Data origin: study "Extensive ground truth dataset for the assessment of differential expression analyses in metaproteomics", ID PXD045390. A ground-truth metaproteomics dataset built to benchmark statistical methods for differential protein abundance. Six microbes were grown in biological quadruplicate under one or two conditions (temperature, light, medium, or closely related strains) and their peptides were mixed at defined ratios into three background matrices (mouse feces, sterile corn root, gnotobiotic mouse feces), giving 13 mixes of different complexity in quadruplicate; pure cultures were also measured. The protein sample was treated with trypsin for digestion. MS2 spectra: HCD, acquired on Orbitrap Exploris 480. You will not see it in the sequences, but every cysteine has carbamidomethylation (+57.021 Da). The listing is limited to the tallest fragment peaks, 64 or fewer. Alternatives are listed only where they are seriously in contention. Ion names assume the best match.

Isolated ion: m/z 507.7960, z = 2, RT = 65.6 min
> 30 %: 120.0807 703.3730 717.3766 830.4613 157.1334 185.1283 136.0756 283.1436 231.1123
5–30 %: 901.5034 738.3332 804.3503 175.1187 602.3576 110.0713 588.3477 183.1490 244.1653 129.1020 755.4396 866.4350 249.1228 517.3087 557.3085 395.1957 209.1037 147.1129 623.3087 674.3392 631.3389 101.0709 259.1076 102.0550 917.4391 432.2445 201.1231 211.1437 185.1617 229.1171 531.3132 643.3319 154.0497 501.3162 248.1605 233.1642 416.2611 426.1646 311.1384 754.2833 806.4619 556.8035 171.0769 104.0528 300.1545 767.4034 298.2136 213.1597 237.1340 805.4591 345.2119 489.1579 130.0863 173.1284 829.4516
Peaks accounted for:
m/z 147.1129: y1
m/z 244.1653: y2
m/z 345.2119: y3
m/z 432.2445: y4
m/z 531.3132: y5
m/z 717.3766: y7
m/z 830.4613: y8
m/z 901.5034: y9
m/z 185.1283: b2
m/z 298.2136: b3
m/z 129.1020: y1-H2O
m/z 130.0863: y1-NH3
m/z 157.1334: a2
m/z 300.1545: internal-AID
Proposed peptides:
1) LAIDAVSTPK (confidence 99%)
Mods: none; Elemental formula: C45H79N11O15; Mass error: +1.7 ppm; Cleavages seen: 8 of 9; Neutral mass: 1013.577 Da; Order not shown by the fragments: D4-A5
Further peaks fit a co-eluting peptide: FYDATGALR, 2+, precursor 507.26. Ions: y1 175.1187, b2 311.1384, y4 416.2611, b3 426.1646, y5 517.3087, y6 588.3477, y7 703.3730, y8 866.4350